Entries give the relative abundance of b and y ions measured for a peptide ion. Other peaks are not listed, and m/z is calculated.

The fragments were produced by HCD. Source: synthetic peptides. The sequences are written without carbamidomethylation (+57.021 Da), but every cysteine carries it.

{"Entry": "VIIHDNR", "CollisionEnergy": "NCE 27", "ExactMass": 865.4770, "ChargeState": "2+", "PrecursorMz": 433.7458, "msms": [[175.119, 0.18, "y1"], [213.160, 0.47, "b2"], [271.128, 0.56, "y4²⁺"], [289.162, 0.39, "y2"], [327.670, 0.80, "y5²⁺"], [384.212, 0.30, "y6²⁺"], [404.189, 0.21, "y3"], [541.248, 0.70, "y4"], [578.330, 0.09, "b5"], [654.332, 1.00, "y5"], [767.416, 0.08, "y6"]]}

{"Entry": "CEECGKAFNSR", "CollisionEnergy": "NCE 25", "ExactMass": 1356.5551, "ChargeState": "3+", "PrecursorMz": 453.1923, "msms": [[290.081, 0.20, "b2"], [376.194, 0.20, "y3"], [390.212, 0.25, "y7²⁺"], [419.123, 0.10, "b3"], [470.227, 0.50, "y8²⁺"], [523.262, 0.25, "y4"], [534.748, 1.00, "y9²⁺"], [594.299, 0.30, "y5"], [599.269, 0.45, "y10²⁺"]]}

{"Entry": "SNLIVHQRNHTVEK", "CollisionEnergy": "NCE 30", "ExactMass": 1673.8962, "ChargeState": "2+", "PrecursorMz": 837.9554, "msms": [[202.082, 0.36, "b2"], [276.155, 0.14, "y2"], [315.166, 0.79, "b3"], [375.224, 0.21, "y3"], [428.250, 0.29, "b4"], [476.271, 0.21, "y4"], [527.319, 0.14, "b5"], [574.800, 0.14, "y9²⁺"], [600.323, 0.14, "b10²⁺"], [624.334, 0.29, "y10²⁺"], [650.847, 0.43, "b11²⁺"], [664.378, 0.36, "b6"], [680.876, 0.21, "y11²⁺"], [700.381, 0.64, "b12²⁺"], [764.903, 1.00, "b13²⁺"], [792.436, 0.14, "b7"], [794.439, 0.14, "y13²⁺"], [883.474, 0.14, "y7"], [1011.533, 0.29, "y8"], [1062.580, 0.14, "b9"], [1148.592, 0.71, "y9"], [1199.639, 0.21, "b10"], [1247.660, 0.36, "y10"], [1360.744, 0.21, "y11"]]}

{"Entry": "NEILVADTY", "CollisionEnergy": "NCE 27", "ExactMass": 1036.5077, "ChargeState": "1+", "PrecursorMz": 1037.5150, "msms": [[244.093, 0.37, "b2"], [283.129, 0.04, "y2"], [357.177, 1.00, "b3"], [398.156, 0.02, "y3"], [469.193, 0.02, "y4"], [470.261, 0.78, "b4"], [568.261, 0.06, "y5"], [569.329, 0.30, "b5"], [640.366, 0.09, "b6"], [681.345, 0.05, "y6"], [755.393, 0.03, "b7"], [794.429, 0.01, "y7"], [856.441, 0.05, "b8"]]}

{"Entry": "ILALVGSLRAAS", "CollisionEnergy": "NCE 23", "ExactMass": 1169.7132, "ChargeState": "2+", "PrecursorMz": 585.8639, "msms": [[106.050, 0.02, "y1"], [177.087, 0.04, "y2"], [227.175, 0.57, "b2"], [248.124, 0.04, "y3"], [298.213, 0.68, "b3"], [380.719, 0.03, "y8²⁺"], [404.225, 0.10, "y4"], [411.297, 0.44, "b4"], [437.261, 0.03, "y9²⁺"], [462.305, 0.06, "b9²⁺"], [472.780, 0.10, "y10²⁺"], [497.824, 0.22, "b10²⁺"], [510.365, 0.44, "b5"], [517.309, 0.07, "y5"], [529.322, 0.03, "y11²⁺"], [533.343, 0.30, "b11²⁺"], [567.386, 0.06, "b6"], [604.341, 0.14, "y6"], [654.419, 0.02, "b7"], [661.363, 1.00, "y7"], [760.431, 0.46, "y8"], [767.503, 0.01, "b8"], [873.515, 0.15, "y9"], [923.604, 0.04, "b9"], [944.552, 0.32, "y10"], [994.641, 0.03, "b10"], [1057.636, 0.02, "y11"]]}

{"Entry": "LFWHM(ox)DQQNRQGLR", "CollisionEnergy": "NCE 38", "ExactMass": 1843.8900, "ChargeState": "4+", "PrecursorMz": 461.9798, "msms": [[175.119, 0.53, "y1"], [261.160, 0.02, "b2"], [288.203, 0.03, "y2"], [315.196, 0.03, "y5²⁺"], [345.224, 0.14, "y3"], [372.217, 0.03, "y6²⁺"], [436.246, 0.08, "y7²⁺"], [458.212, 0.02, "b10³⁺"], [466.893, 0.24, "y11³⁺"], [473.283, 0.17, "y4"], [500.276, 1.00, "y8²⁺"], [528.920, 0.03, "y12³⁺"], [557.789, 0.50, "y9²⁺"], [608.764, 0.03, "b9²⁺"], [631.307, 0.23, "y10²⁺"], [699.836, 0.14, "y11²⁺"]]}

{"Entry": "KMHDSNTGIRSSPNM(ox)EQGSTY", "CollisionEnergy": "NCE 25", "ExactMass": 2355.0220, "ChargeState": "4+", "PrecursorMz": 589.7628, "msms": [[182.081, 1.00, "y1"], [283.129, 0.51, "y2"], [300.134, 0.01, "b5²⁺"], [357.155, 0.02, "b6²⁺"], [370.161, 0.02, "y3"], [407.679, 0.06, "b7²⁺"], [427.182, 0.02, "y4"], [436.190, 0.02, "b8²⁺"], [438.879, 0.02, "b12³⁺"], [492.732, 0.02, "b9²⁺"], [509.244, 0.13, "b14³⁺"], [512.229, 0.03, "b4"], [558.256, 0.26, "b15³⁺"], [570.783, 0.05, "b10²⁺"], [601.270, 0.33, "b16³⁺"], [614.299, 0.02, "b11²⁺"], [643.956, 0.32, "b17³⁺"], [657.815, 0.19, "b12²⁺"], [662.963, 0.79, "b18³⁺"], [691.974, 0.17, "b19³⁺"], [713.304, 0.01, "b6"], [725.657, 0.04, "b20³⁺"], [763.362, 0.26, "b14²⁺"], [836.880, 0.22, "b15²⁺"], [901.401, 0.23, "b16²⁺"], [965.431, 0.09, "b17²⁺"], [993.941, 0.14, "b18²⁺"], [1037.458, 0.02, "b19²⁺"]]}